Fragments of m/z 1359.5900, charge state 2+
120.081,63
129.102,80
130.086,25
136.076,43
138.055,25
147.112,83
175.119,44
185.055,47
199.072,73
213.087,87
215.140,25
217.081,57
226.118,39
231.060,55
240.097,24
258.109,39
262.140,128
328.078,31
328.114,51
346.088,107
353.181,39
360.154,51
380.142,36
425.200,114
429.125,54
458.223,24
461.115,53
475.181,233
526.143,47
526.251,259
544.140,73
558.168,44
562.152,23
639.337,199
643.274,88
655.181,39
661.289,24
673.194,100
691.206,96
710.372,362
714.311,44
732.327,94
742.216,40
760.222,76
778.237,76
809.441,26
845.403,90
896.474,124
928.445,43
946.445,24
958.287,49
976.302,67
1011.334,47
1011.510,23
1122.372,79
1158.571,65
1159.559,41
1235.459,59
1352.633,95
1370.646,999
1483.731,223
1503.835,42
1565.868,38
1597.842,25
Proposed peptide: DN(deam)DDTESSEQLLPDFDSVALTYDK
Assignment confidence: 0.98
Chemical formula: C115H172N26O50 | Theoretical neutral mass: 2717.1716 Da | Mass error: -2.2 ppm | Share of listed intensity explained: 77% | Backbone bonds with an ion: 17 of 23 | Observed mass: 2717.165 Da
Explained peaks: {"120.081": "imm(F)", "129.102": "y1-H2O", "130.086": "y1-NH3", "136.076": "imm(Y)", "147.112": "y1", "199.072": "internal DT-H2O", "213.087": "internal PD", "215.140": "internal LT", "217.081": "internal DT", "231.060": "b2", "240.097": "internal EQ-H2O", "258.109": "internal EQ", "262.140": "y2", "328.078": "b3-H2O", "346.088": "b3", "360.154": "internal PDF", "425.200": "y3", "458.223": "internal SEQL", "461.115": "b4", "475.181": "internal PDFD", "526.251": "y4", "639.337": "y5", "673.194": "b6-H2O", "691.206": "b6", "710.372": "y6", "760.222": "b7-H2O", "778.237": "b7", "809.441": "y7", "896.474": "y8", "976.302": "b9-H2O", "1122.372": "b10", "1158.571": "y10", "1235.459": "b11", "1352.633": "y12-H2O", "1370.646": "y12", "1483.731": "y13"}

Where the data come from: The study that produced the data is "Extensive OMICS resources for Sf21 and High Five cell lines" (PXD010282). Organisms in this study: Spodoptera frugiperda and Trichoplusia ni. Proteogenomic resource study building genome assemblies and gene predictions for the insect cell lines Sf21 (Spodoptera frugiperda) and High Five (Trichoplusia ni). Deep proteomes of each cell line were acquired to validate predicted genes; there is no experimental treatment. Sample conditions: strain: Sf21; material: cells; extract: tryptic peptides, high pH reversed-phase prefractionated; method: MaxQuant Andromeda peak list, HCD FTMS. The proteins were cleaved with trypsin. Fragment m/z values are singly charged equivalents where a charge could be assigned, and as recorded otherwise.